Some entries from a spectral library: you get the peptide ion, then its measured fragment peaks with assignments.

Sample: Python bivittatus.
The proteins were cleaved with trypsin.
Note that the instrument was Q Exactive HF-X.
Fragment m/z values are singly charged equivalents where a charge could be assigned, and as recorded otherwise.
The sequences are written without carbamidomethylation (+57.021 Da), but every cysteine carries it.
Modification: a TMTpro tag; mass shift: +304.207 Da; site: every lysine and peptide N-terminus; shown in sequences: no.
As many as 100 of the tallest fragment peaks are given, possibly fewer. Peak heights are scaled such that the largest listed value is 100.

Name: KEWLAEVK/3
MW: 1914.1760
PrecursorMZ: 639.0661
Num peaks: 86
110.072 1
173.149 2
175.119 1
178.166 1
179.170 1
230.170 17
232.177 4
233.180 6
288.203 3
290.181 1
305.214 8 tag ion
321.209 2
323.225 2
355.264 3
388.288 3
390.251 1
451.320 25 y1
456.271 1
550.388 15 y2
577.381 3
581.395 1
583.399 1
661.420 2 y3-H2O
679.430 13 y3
706.422 4
709.432 2
711.438 3
737.515 8 b1
750.468 23 y4
838.563 4 a2
863.555 10 y5
865.510 1
866.558 18 b2
870.522 1
892.507 5
895.512 4
897.517 4
977.590 1
981.607 1
982.607 2
1004.583 4
1007.591 7
1010.603 7
1022.554 1
1024.642 13 a3
1049.630 7 y6
1052.637 24 b3
1076.621 5
1079.630 1
1081.636 5
1137.726 8 a4
1160.664 1 y7-H2O
1165.723 23 b4
1178.672 6 y7
1205.666 6
1209.679 11
1236.759 12 b5
1236.768 2
1304.733 7
1309.752 7
1337.807 4 a6
1365.801 29 b6
1436.869 2 a7
1449.828 3
1453.850 3
1464.868 9 b7
1522.866 5
1528.890 7
1576.884 6
1582.909 3
1587.923 3
1594.909 36
1598.927 3
1600.932 15
1602.939 6
1603.944 20
1606.945 13
1610.976 7
1629.922 1
1632.941 2
1683.007 5
1686.019 6
1737.032 6
1742.037 5
1755.045 54
1759.059 100
Assignment confidence: 99%